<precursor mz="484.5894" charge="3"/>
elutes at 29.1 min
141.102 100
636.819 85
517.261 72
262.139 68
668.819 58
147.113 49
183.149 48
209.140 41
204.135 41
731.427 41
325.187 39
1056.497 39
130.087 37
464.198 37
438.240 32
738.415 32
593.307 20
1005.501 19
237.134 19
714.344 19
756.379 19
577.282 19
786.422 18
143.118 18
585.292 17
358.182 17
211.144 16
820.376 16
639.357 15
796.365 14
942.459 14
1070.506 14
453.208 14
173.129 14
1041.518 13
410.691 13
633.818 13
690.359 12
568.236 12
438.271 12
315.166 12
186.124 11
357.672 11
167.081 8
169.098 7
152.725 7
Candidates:
  [+57.0215]-KPLNIDHLSDDK: probable, 85%
  K[+57.0215]PLNIDHLSDDK: outside chance, 5%
Modifications: carbamidomethylation on the N-terminus
Molecular formula: C62H102N18O22
Share of listed intensity explained: 38%
Cleavages seen: 9 of 11
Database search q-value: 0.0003
From protein: Troponin T, fast skeletal muscle (Tnnt3, Q9QZ47)
Assigned peaks, assuming the first:
ion	m/z
y1-NH3	130.087
y1	147.113
b1	186.124
y2	262.139
internal-PLN	325.187
y6(2+)	357.672
b7(2+)	438.240
internal-PLNI	438.271
internal-DHLS	453.208
y4	464.198
y5	577.282
y10(2+)	585.292
y11(2+)	633.818
internal-PLNIDH	690.359
y6	714.344
b6	738.415
y8	942.459
y9	1056.497

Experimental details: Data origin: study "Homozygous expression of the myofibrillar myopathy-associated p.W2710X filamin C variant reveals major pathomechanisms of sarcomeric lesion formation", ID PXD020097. Biological source: Mus musculus. Experimental condition: material: soleus muscle fiber sarcoplasm, laser-microdissected; extract: tryptic digest. Digestion protease: trypsin. These spectra were measured on Q Exactive.